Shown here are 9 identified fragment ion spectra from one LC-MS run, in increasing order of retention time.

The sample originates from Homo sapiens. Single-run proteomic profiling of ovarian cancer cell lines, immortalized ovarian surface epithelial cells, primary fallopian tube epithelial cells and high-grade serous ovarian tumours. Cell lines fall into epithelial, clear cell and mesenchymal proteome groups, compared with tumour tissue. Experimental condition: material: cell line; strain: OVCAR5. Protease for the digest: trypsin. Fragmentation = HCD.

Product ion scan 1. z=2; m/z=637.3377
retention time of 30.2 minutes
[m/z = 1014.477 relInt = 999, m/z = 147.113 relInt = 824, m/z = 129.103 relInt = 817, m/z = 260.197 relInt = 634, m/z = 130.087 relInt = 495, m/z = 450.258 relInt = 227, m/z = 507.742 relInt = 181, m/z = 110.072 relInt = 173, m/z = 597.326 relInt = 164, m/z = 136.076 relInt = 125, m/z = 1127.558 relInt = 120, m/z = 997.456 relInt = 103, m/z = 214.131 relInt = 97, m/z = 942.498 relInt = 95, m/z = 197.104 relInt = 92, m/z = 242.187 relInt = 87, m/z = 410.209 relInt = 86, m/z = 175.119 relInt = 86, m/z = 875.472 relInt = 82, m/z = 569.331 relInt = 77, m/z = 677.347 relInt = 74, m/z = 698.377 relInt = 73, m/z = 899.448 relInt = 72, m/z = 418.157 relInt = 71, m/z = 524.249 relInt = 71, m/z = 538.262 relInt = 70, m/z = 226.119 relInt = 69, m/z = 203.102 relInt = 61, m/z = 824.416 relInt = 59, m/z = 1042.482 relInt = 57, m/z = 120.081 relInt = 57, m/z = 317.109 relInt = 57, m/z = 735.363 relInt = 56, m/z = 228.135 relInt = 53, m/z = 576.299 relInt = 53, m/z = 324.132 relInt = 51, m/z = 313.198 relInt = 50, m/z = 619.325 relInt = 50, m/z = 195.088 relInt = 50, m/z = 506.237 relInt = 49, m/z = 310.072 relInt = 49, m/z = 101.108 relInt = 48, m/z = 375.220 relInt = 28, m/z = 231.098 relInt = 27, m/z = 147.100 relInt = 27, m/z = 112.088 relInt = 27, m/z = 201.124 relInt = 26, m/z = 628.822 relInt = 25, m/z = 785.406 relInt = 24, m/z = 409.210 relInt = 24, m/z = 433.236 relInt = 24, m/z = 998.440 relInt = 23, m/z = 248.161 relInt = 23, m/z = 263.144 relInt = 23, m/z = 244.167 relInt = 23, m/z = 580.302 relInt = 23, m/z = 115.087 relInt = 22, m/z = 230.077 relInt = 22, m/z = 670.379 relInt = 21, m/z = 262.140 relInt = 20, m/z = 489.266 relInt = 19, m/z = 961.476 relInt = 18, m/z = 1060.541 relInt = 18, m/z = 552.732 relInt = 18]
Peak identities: 1014.477 is b9, 147.113 is y1, 129.103 is y1-H2O, 260.197 is y2, 130.087 is y1-NH3, 450.258 is b4, 507.742 is b9^2, 110.072 is immonium H, 597.326 is b5, 1127.558 is b10, 997.456 is b9-NH3, 214.131 is b2, 197.104 is b2-NH3, 242.187 is y2-H2O, 569.331 is a5, 677.347 is y6, 698.377 is b6, 899.448 is b8, 418.157 is int. TSND, 824.416 is y7, 120.081 is immonium F, 317.109 is int. SND, 576.299 is y5, 313.198 is b3, 101.108 is immonium K, 375.220 is y3, 112.088 is immonium R-NH3, 628.822 is p-NH3^2, 785.406 is b7, 433.236 is b4-NH3, 580.302 is b5-NH3, 230.077 is int. ND, 670.379 is a6, 489.266 is y4, 961.476 is y8, 1060.541 is y9
Candidates, best first:
1. GRVHFTSNDLK 0.99
From protein: Coxsackievirus and adenovirus receptor (CXADR, P78310) | Order taken from the database: G1-R2

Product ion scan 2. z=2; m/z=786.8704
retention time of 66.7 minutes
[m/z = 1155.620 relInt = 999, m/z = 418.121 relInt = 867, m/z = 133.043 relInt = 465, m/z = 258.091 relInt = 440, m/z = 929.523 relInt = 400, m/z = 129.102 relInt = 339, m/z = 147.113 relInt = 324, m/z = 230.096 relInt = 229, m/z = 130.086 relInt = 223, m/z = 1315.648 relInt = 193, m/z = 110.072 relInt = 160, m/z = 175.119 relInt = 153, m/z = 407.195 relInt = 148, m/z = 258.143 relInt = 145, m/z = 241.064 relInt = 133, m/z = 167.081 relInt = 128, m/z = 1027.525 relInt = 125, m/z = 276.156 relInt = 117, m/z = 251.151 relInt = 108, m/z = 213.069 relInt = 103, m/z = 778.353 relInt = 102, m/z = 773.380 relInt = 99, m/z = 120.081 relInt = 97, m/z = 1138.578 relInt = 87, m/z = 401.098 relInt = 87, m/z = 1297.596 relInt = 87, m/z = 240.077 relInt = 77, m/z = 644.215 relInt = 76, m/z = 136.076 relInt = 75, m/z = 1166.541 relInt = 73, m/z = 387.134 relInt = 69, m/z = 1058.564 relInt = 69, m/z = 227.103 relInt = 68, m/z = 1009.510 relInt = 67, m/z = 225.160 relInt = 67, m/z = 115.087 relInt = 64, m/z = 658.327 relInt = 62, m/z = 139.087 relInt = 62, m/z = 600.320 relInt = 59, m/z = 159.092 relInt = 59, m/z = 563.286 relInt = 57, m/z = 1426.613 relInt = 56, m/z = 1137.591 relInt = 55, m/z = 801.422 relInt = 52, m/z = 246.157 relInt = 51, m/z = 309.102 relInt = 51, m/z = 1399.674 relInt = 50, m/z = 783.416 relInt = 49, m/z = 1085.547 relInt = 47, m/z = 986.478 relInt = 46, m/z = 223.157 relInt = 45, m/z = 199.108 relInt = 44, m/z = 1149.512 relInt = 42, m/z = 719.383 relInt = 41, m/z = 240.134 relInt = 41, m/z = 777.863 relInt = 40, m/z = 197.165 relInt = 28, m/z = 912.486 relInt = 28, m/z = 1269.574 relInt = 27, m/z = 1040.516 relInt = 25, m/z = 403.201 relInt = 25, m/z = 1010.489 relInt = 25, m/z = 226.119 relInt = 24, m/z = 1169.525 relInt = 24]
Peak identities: 1155.620 is y10, 418.121 is b3, 133.043 is a1, 258.091 is b2, 929.523 is y8, 129.102 is y1-H2O, 147.113 is y1, 230.096 is a2, 130.086 is y1-NH3, 1315.648 is y11, 407.195 is y3, 258.143 is y2-H2O, 276.156 is y2, 778.353 is p-NH3^2, 1297.596 is b11, 240.077 is b2-H2O, 644.215 is b5, 1166.541 is b10, 387.134 is int. C(+57.02)PE, 1058.564 is y9, 227.103 is int. PE, 658.327 is y11^2, 563.286 is y5, 1426.613 is b12, 199.108 is int. PE-CO, 1149.512 is b10-NH3, 719.383 is y6, 777.863 is p-H2O^2
Candidates, best first:
1. C(+57.02)PC(+57.02)PEPLRGVMEK 0.99
From protein: Ubiquitin-conjugating enzyme E2 Z (UBE2Z, Q9H832) | Order taken from the database: C1-P2, P6-L7, G9-V10

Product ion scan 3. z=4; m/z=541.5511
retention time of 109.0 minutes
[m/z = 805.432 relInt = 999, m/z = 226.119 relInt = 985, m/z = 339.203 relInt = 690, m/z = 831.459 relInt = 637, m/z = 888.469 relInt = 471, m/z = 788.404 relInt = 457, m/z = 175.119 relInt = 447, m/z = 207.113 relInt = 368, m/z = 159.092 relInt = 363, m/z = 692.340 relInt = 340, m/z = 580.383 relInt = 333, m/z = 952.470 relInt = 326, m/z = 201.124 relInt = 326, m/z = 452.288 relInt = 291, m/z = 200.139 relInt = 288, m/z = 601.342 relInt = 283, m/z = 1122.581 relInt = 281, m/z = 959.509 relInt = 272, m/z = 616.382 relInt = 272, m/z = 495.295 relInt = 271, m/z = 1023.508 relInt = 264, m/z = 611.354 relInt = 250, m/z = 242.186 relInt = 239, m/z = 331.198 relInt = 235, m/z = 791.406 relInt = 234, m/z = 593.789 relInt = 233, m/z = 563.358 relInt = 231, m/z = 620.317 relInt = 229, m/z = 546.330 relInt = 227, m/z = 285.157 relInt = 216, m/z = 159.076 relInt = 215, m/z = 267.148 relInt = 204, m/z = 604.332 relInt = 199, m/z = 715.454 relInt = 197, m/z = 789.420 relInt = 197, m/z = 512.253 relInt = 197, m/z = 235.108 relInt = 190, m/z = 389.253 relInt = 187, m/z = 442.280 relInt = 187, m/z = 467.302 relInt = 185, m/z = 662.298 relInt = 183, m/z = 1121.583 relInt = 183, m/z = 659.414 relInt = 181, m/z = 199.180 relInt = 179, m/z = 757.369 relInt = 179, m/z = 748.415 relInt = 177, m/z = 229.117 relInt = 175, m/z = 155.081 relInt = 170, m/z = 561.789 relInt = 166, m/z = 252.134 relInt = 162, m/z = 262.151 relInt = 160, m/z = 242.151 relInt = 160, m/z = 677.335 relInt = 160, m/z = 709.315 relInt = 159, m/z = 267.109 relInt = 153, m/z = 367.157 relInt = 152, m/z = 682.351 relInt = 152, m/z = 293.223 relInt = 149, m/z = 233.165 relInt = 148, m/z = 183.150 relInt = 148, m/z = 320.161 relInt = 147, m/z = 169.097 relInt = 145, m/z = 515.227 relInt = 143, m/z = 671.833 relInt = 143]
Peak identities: 805.432 is y7, 339.203 is int. PQL, 888.469 is y8-CH4SO, 788.404 is y7-NH3, 580.383 is b5, 952.470 is y8, 452.288 is int. PQLL, 601.342 is y5, 959.509 is y9-CH4SO, 1023.508 is y9, 242.186 is b2, 331.198 is y3, 593.789 is y10^2, 563.358 is b5-NH3, 285.157 is int. QGV, 512.253 is y9^2, 467.302 is b4, 748.415 is y6, 561.789 is y10-CH4SO^2, 320.161 is int. GVY, 671.833 is y12^2
Candidates, best first:
1. LKPQLLQGVYAM(+15.99)GFNRPSK 0.99
Order taken from the database: L1-K2, P3-Q4, L6-Q7, G8-V9, N15-R16, P17-K19

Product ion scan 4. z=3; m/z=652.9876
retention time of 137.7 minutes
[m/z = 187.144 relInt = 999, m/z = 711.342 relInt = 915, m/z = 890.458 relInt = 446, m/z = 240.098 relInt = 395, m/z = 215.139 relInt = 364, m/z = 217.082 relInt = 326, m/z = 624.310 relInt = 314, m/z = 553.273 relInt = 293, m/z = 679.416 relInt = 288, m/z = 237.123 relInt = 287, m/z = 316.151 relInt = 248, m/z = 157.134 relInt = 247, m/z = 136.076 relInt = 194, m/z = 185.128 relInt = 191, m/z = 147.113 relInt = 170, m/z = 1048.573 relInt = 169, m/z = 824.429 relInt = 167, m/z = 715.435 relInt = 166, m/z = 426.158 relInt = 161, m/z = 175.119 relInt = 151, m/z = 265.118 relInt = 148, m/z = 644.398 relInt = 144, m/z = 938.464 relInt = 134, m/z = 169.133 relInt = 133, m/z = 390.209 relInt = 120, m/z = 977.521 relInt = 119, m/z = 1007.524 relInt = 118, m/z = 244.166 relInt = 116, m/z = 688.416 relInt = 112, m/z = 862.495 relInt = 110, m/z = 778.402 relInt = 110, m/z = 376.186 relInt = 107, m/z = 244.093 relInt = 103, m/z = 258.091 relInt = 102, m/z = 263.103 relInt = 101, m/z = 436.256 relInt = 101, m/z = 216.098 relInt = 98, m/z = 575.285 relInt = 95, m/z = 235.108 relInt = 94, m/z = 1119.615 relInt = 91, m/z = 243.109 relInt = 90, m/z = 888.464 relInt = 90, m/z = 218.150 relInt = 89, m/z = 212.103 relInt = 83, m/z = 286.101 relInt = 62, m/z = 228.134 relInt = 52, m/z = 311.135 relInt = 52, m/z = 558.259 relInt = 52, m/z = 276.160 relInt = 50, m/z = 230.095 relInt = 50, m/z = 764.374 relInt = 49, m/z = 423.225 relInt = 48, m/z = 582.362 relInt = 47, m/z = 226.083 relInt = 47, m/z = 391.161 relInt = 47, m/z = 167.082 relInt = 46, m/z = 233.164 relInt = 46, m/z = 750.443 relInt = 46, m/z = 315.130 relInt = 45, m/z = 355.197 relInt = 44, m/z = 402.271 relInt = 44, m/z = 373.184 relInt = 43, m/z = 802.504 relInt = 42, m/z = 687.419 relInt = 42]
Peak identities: 711.342 is y6, 624.310 is y5, 553.273 is y4, 316.151 is int. LDS, 157.134 is a2, 136.076 is immonium Y, 185.128 is b2, 824.429 is y7, 175.119 is y1, 938.464 is y8, 390.209 is y3, 376.186 is int. DFL, 575.285 is b5, 558.259 is b5-NH3, 391.161 is int. QDF, 315.130 is int. AQD, 373.184 is y3-NH3
Candidates, best first:
1. LAQDFLDSQNLSAYNTR with an M+1 precursor 0.90
From protein: Dipeptidyl peptidase 3 (DPP3, Q9NY33) | Order taken from the database: L1-A2, Q3-F5, L6-Q9, N15-T16

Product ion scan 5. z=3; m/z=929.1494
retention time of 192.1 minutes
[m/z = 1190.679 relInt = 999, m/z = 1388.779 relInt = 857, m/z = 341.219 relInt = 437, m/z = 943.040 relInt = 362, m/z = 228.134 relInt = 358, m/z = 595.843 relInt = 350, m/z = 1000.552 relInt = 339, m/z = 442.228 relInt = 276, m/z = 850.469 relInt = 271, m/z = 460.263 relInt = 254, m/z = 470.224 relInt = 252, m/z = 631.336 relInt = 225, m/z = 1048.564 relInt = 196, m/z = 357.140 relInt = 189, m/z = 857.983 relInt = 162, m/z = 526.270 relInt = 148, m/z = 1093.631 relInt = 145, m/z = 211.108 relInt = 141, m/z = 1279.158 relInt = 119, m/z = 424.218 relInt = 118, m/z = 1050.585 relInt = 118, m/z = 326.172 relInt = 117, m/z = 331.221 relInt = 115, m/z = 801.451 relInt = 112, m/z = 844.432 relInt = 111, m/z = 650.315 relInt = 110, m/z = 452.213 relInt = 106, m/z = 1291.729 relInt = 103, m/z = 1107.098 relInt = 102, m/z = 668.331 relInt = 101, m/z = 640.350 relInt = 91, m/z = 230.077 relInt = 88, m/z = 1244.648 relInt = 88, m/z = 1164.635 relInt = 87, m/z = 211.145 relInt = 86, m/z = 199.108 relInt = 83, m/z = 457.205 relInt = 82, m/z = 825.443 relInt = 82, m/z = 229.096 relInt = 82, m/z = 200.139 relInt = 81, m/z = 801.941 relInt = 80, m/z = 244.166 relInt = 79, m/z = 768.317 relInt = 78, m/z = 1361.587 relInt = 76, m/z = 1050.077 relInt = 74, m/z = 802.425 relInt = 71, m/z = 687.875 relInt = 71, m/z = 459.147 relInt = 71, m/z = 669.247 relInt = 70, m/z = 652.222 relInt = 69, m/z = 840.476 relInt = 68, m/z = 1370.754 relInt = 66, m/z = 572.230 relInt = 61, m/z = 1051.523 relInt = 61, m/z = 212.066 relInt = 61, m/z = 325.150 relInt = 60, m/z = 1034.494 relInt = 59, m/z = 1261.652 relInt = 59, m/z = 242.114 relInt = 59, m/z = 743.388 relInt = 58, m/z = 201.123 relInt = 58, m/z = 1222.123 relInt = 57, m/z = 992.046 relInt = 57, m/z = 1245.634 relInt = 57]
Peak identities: 341.219 is int. LVQ, 943.040 is y16^2, 228.134 is b2, 1000.552 is y17^2, 460.263 is y3, 631.336 is y10^2, 857.983 is y14^2, 526.270 is y8^2, 211.108 is b2-NH3, 1279.158 is y22^2, 1050.585 is y18^2+i, 331.221 is y2, 801.451 is y13^2, 1107.098 is y19^2, 1244.648 is y10-NH3, 1164.635 is y9, 457.205 is b4, 825.443 is y6, 200.139 is a2, 768.317 is b7-NH3, 1050.077 is y18^2, 687.875 is y11^2, 459.147 is int. NNDD, 669.247 is b6-NH3, 572.230 is b5, 1051.523 is y8, 325.150 is b3-NH3, 1034.494 is y8-NH3, 1261.652 is y10, 743.388 is y12-NH3^2, 1222.123 is y21^2, 992.046 is y17-NH3^2
Candidates, best first:
1. LNNDDNVDGLLVQLPLPEHIDERR with an M+1 precursor 0.90
From protein: Bifunctional methylenetetrahydrofolate dehydrogenase/cyclohydrolase, mitochondrial (MTHFD2, P13995) | Order taken from the database: L1-N2, G9-L10, V12-Q13, P17-E18, H19-D21

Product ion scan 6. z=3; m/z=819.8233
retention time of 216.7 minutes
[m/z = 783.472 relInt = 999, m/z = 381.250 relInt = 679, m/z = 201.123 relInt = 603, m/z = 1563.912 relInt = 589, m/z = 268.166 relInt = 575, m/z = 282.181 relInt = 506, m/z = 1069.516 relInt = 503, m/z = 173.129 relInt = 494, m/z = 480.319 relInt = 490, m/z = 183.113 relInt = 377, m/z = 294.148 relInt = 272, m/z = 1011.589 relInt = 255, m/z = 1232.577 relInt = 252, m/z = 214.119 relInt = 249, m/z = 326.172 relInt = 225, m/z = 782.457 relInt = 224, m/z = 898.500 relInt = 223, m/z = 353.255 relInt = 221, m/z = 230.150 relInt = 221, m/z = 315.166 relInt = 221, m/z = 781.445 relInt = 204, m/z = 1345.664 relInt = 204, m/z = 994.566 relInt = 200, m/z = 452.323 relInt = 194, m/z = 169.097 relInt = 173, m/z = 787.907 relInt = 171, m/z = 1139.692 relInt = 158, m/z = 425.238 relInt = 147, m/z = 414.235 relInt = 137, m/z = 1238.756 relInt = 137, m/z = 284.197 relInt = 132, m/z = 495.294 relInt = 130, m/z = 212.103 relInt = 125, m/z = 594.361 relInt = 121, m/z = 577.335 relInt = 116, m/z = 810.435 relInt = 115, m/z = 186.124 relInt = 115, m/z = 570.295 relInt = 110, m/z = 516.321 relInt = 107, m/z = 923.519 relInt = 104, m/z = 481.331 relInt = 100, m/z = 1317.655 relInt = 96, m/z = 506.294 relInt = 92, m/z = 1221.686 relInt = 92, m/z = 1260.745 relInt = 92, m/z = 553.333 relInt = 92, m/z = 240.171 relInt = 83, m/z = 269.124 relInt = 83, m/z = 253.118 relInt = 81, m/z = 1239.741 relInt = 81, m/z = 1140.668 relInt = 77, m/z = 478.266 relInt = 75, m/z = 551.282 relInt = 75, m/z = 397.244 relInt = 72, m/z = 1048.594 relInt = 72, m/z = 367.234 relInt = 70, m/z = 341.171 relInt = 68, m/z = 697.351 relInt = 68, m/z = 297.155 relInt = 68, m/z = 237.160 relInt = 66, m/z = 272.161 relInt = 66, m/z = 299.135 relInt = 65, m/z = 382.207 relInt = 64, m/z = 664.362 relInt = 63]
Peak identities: 783.472 is y7, 381.250 is int. PGLL, 201.123 is b2, 1563.912 is y14, 268.166 is int. PGL, 282.181 is b3-H2O, 173.129 is a2, 480.319 is int. PGLLV, 183.113 is b2-H2O, 1011.589 is y9, 214.119 is int. VN, 326.172 is int. PLD, 782.457 is y14^2, 898.500 is y8, 315.166 is int. TVN, 994.566 is y9-NH3, 169.097 is int. PA, 1139.692 is y10, 425.238 is int. VPLD, 414.235 is b4, 1238.756 is y11, 284.197 is int. GLL, 212.103 is int. NP, 186.124 is int. VN-CO, 516.321 is y4, 506.294 is y9^2, 553.333 is int. PLDVK, 269.124 is int. NPG, 551.282 is b6-NH3, 297.155 is int. TVN-H2O, 382.207 is int. NPGL, 664.362 is b7-NH3
Candidates, best first:
1. VTVNPGLLVPLDVKLDPAVQQLK with an M+1 precursor 0.90
From protein: Keratin, type II cytoskeletal 80 (KRT80, Q6KB66) | Order taken from the database: V1-T2, V3-N4, P5-V9, P10-D12, P17-V19, Q20-K23
Likely interfering peptide: SALFNLALLYSQTAK (2+, m/z 820.46): 272.161 is b3, 697.351 is y6, 810.435 is y7, 923.519 is y8, 1221.686 is y11

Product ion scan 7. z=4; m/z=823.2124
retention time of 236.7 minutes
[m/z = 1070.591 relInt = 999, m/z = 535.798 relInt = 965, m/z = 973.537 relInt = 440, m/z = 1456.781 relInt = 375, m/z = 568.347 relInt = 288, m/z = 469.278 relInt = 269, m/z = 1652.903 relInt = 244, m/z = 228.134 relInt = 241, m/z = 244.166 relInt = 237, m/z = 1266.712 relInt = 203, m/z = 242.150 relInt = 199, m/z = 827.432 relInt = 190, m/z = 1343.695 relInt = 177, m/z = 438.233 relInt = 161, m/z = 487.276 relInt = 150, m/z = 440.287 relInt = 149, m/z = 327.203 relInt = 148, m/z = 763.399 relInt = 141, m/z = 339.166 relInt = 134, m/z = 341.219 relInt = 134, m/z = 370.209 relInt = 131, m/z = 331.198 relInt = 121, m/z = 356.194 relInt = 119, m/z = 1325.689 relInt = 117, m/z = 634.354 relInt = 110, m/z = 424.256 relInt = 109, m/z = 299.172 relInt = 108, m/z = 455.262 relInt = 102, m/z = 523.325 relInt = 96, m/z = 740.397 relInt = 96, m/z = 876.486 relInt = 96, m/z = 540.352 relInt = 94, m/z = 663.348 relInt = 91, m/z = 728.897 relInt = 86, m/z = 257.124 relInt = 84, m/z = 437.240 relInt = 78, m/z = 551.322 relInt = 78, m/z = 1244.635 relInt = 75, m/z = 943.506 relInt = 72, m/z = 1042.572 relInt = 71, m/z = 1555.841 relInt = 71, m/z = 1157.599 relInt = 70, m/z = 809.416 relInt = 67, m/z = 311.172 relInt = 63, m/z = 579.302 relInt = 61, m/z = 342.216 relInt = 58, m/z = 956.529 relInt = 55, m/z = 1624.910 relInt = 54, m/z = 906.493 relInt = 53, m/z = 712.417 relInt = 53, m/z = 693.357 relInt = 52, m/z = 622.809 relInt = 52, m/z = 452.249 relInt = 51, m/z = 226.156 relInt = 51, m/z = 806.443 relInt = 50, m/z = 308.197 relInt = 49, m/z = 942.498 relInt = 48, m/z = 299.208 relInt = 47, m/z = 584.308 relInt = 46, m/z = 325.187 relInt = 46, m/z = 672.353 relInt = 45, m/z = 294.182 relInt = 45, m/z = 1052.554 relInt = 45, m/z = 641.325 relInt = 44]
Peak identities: 1070.591 is y10, 535.798 is y10^2, 973.537 is y9, 568.347 is b6, 469.278 is b5, 228.134 is int. GAV, 244.166 is y2, 1266.712 is y12, 242.150 is b2, 487.276 is y9^2, 327.203 is int. GAVV, 763.399 is y7, 370.209 is b4, 331.198 is y3, 356.194 is int. QGAV, 634.354 is y6, 299.172 is b3, 876.486 is y8, 540.352 is a6, 257.124 is int. QGA, 437.240 is int. PPIE, 551.322 is b6-NH3, 311.172 is int. PVN, 342.216 is a4, 906.493 is b18^2, 452.249 is b5-NH3, 226.156 is y2-H2O, 308.197 is int. PPI, 584.308 is int. PPIEF, 294.182 is int. VPP
Candidates, best first:
1. LQGAVVPPVNGVEIHVDSVLPVPPIEFGVSPK 0.90
From protein: Protein PRRC2B (PRRC2B, Q5JSZ5) | Order taken from the database: L1-Q2, P7-S18, V19-L20, P21-V22, F27-V29, P31-K32

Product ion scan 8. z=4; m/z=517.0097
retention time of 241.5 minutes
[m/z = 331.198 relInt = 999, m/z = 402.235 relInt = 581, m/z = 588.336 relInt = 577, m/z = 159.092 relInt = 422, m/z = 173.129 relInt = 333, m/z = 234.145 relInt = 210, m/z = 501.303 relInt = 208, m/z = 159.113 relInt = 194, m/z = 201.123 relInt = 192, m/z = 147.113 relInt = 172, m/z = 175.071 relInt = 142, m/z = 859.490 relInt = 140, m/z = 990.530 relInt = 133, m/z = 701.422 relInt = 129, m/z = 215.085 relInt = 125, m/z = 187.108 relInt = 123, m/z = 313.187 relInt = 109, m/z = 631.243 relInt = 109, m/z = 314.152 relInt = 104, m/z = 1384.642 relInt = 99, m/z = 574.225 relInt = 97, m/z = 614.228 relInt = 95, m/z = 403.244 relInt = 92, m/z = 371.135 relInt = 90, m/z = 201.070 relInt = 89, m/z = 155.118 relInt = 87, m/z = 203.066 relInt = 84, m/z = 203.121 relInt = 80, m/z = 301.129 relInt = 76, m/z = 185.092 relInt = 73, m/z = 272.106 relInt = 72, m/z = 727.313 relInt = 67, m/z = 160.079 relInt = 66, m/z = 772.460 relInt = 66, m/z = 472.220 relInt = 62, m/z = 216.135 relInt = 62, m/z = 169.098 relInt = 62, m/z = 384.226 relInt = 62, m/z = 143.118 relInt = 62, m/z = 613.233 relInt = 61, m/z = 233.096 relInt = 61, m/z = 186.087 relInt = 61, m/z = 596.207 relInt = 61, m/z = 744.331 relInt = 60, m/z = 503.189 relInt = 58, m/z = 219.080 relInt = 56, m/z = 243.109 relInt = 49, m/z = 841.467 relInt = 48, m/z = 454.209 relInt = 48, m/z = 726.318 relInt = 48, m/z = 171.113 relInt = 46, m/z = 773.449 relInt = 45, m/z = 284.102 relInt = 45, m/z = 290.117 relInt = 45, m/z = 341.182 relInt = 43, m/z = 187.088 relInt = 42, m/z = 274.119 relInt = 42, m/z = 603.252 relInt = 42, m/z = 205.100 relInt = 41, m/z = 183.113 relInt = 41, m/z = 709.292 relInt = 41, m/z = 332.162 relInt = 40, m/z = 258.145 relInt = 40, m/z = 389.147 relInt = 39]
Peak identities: 331.198 is y3, 402.235 is y4, 588.336 is y6, 159.092 is immonium W, 173.129 is int. TV-CO, 234.145 is y2, 501.303 is y5, 159.113 is int. SV-CO, 201.123 is int. TV, 147.113 is y1, 175.071 is a2, 859.490 is y9, 990.530 is y10, 701.422 is y7, 215.085 is int. MT-H2O, 187.108 is int. SV, 313.187 is y3-H2O, 631.243 is b6, 314.152 is int. MTV-H2O, 574.225 is b5, 371.135 is b3-H2O, 201.070 is int. MS-H2O, 203.066 is b2, 301.129 is int. WN, 185.092 is int. PS, 272.106 is int. MSA-H2O, 772.460 is y8, 216.135 is y2-H2O, 169.098 is int. AP, 384.226 is y4-H2O, 143.118 is int. GI-CO, 613.233 is b6-H2O, 233.096 is int. MT, 186.087 is int. NA, 744.331 is b7, 503.189 is b4, 219.080 is int. MS, 243.109 is int. NAG, 726.318 is b7-H2O, 171.113 is int. GI, 290.117 is int. MSA, 274.119 is int. SW, 603.252 is a6, 205.100 is int. MT-CO, 183.113 is int. TV-H2O, 332.162 is int. MTV, 258.145 is int. SVA, 389.147 is b3
Candidates, best first:
1. DSWNAGIMTVMSALSVAPSK 0.99
From protein: MICOS complex subunit MIC13 (MICOS13, Q5XKP0) | Order taken from the database: D1-S2, M8-V10

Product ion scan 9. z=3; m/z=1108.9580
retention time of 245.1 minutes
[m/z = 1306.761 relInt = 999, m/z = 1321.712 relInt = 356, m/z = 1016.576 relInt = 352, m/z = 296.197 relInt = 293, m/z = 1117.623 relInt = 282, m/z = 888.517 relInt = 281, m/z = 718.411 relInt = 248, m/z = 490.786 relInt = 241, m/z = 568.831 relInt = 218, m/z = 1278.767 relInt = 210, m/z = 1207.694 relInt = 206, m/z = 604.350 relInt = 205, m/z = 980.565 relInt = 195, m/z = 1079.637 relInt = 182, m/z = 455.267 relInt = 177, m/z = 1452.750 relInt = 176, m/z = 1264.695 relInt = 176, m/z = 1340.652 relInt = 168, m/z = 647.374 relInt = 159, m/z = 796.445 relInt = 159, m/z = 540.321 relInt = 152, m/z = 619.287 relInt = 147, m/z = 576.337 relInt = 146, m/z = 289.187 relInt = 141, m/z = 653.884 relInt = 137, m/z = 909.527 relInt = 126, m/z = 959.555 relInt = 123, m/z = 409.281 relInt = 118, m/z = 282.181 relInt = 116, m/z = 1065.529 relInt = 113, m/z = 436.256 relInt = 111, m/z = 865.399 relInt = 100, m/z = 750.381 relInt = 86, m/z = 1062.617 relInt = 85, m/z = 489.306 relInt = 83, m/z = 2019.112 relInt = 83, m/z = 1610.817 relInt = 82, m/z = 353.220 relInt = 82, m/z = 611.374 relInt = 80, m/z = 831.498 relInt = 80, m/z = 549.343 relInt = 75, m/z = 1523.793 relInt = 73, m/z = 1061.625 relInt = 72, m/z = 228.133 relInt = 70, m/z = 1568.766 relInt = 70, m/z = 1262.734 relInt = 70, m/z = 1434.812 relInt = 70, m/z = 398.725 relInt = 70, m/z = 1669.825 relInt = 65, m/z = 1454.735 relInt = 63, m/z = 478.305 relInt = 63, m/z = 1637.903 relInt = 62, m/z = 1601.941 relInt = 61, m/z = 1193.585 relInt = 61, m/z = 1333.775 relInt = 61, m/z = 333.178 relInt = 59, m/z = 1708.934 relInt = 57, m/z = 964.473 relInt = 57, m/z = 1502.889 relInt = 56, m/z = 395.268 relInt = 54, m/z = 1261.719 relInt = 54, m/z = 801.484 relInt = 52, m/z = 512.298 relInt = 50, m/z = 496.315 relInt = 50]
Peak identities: 1306.761 is b16, 1321.712 is y15, 1016.576 is y12, 296.197 is int. VPV, 1117.623 is y13, 888.517 is y10, 718.411 is y8, 490.786 is b12^2, 568.831 is b14^2, 1278.767 is a16, 1207.694 is b15, 604.350 is b15^2, 980.565 is b12, 1079.637 is b13, 455.267 is b11^2, 1452.750 is y16, 1264.695 is y14, 647.374 is y7, 796.445 is b10, 540.321 is b13^2, 576.337 is y6, 289.187 is y3, 653.884 is b16^2, 909.527 is b11, 959.555 is y11, 409.281 is int. PVVL, 1062.617 is b13-NH3, 489.306 is y5, 2019.112 is y22, 1610.817 is y18, 831.498 is y9, 1523.793 is y17, 1061.625 is b13-H2O, 228.133 is int. AVG, 398.725 is b10^2, 1601.941 is b19, 1502.889 is b18, 395.268 is int. VPVV, 801.484 is b19^2, 512.298 is b6, 496.315 is int. PVVLS
Candidates, best first:
1. RAAAAAVGGALAVGAVPVVLSAMGFTGAGIAASSIAAK 0.99
From protein: Interferon alpha-inducible protein 27-like protein 2 (IFI27L2, Q9H2X8) | Order taken from the database: R1-A6, V7-A10, P17-V18, S34-I35, A36-K38